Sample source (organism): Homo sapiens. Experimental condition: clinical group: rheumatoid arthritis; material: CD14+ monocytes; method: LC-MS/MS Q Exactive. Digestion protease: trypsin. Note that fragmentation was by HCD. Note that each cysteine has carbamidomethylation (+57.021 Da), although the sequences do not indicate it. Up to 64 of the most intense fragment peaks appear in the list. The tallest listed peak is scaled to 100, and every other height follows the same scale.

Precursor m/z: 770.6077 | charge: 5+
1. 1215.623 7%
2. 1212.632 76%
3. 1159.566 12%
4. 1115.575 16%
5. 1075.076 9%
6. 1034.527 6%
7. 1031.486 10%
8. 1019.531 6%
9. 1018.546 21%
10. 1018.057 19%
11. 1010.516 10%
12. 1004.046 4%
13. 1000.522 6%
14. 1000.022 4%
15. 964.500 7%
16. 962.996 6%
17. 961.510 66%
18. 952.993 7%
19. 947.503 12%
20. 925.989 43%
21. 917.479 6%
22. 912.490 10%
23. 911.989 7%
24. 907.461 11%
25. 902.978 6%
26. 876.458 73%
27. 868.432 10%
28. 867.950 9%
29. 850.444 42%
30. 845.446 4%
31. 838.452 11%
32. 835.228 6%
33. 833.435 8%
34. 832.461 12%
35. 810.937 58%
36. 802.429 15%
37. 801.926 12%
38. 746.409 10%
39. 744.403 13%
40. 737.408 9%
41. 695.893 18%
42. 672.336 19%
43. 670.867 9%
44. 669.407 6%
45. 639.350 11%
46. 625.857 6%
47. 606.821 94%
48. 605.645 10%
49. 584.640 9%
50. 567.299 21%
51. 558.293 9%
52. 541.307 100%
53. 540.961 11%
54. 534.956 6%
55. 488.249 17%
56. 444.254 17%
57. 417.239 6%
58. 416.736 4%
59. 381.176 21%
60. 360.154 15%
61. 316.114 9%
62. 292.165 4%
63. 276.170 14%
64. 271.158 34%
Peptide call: KKLEEERHNLITEMVALNPDFKPPADYKPPATR picked at isotope +1
Chance of being right: 0.90
Modified residues: none
Calculated monoisotopic mass: 3847.0091 Da
Backbone bonds with an ion: 21 of 32
From protein: Splicing factor 1 (SF1, Q15637)
Protein positions: 103-135
Residues the ladder does not order: K1-L10, P30-A31, T32-R33
Annotation: 271.158 y5^2, 276.170 y2, 292.165 internal YK, 360.154 internal PDF, 381.176 internal PPAD, 416.736 y7^2, 417.239 y7^2 iso1, 444.254 y4, 488.249 internal PDFK, 540.961 b13^3, 541.307 y5, 558.293 y10^2, 567.299 y15^3, 584.640 b14^3, 606.821 y11^2, 639.350 b10^2, 669.407 y6, 670.867 y12^2, 672.336 internal PPADYK, 695.893 b11^2, 737.408 b12-18^2, 744.403 y13^2, 746.409 b12^2, 801.926 y14^2, 802.429 b13-17^2, 810.937 b13^2, 832.461 y7, 850.444 y15^2, 867.950 b14-17^2, 876.458 b14^2, 907.461 y16^2, 917.479 b15-17^2, 925.989 b15^2, 947.503 y8, 952.993 b16-17^2, 961.510 b16^2, 1000.522 y9-18, 1018.057 b17^2, 1018.546 y9, 1075.076 b18^2, 1115.575 y10, 1212.632 y11